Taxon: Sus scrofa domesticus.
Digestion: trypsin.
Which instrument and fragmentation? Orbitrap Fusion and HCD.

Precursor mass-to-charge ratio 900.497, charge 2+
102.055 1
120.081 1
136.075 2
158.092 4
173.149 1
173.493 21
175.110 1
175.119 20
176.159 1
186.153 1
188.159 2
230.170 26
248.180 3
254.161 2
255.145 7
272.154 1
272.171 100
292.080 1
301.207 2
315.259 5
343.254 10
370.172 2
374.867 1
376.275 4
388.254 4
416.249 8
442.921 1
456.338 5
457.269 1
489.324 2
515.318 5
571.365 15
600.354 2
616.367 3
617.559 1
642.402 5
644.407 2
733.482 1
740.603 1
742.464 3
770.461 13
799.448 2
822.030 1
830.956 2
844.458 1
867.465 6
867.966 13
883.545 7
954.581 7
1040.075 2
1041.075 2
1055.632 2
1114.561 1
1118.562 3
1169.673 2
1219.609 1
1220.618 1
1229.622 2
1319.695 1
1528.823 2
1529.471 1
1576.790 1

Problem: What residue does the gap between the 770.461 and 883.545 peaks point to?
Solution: Between the peaks lies a gap of 113.084, matching leucine or isoleucine (L/I), for which the residue mass is 113.084.

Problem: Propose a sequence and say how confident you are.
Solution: (tmt)-LLDAQLATGGIMDPR 0.99

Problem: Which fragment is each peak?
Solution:
y1: 175.119
y2: 272.171
y12: 1229.622
b1: 343.254
b2: 456.338
b3: 571.365
b4: 642.402
b5: 770.461
b6: 883.545
b7: 954.581
b8: 1055.632
b10: 1169.673
b13: 1528.823
y1-NH3: 158.092
y2-H2O: 254.161
y2-NH3: 255.145
y3-NH3: 370.172
a1: 315.259
a5: 742.464
cleaved tag: 230.170

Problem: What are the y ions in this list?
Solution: y1, y2 and y12.

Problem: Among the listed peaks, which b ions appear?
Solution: b1, b2, b3, b4, b5, b6, b7, b8, b10 and b13.

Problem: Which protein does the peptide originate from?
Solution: Plectin (A0A8D0NHE9), residues 4558 to 4572; the same sequence is also encoded elsewhere (other genes: 28).

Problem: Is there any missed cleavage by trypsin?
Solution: The peptide contains none.